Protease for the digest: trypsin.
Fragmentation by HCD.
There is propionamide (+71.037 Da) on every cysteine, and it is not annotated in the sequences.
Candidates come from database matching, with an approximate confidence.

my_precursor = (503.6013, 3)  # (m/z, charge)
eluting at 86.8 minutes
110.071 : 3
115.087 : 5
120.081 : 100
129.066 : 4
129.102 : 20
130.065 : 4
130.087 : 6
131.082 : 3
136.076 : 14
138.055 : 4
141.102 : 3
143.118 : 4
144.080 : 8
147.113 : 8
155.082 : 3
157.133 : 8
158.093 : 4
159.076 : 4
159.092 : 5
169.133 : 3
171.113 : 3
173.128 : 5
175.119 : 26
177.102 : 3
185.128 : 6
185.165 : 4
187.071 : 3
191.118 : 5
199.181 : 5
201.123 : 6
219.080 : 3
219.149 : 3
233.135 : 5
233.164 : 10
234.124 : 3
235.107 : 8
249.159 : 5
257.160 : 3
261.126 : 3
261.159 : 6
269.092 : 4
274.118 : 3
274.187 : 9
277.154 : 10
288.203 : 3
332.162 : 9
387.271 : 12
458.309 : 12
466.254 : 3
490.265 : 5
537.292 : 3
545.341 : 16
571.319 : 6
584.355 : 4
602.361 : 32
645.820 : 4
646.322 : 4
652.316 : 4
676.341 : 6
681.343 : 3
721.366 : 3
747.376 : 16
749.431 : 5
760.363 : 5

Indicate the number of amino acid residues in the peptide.
The peptide is 15 residues long.

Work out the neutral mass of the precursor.
Take the m/z, subtract 1.00728, multiply what remains by 3, and you get 1507.782 Da.

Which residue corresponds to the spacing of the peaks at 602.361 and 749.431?
For a gap of 147.070, the match is phenylalanine (F), with residue mass 147.068.

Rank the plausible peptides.
IAM[Oxidation]IGSGNFGSALVR
ID confidence: 99%
Could also be: n/a

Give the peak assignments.
m/z 175.119: y1
m/z 274.187: y2
m/z 387.271: y3
m/z 458.309: y4
m/z 545.341: y5
m/z 602.361: y6
m/z 749.431: y7
m/z 185.128: b2
m/z 332.162: b3
m/z 646.322: b7
m/z 760.363: b8
m/z 158.093: y1-NH3
m/z 257.160: y2-NH3
m/z 584.355: y6-H2O
m/z 157.133: a2
m/z 131.082: int(SA-CO)
m/z 143.118: int(IG-CO)
m/z 159.076: int(SA)
m/z 171.113: int(IG)
m/z 219.080: int(AM[Oxidation])
m/z 261.126: int(M[Oxidation]I)
m/z 120.081: F immonium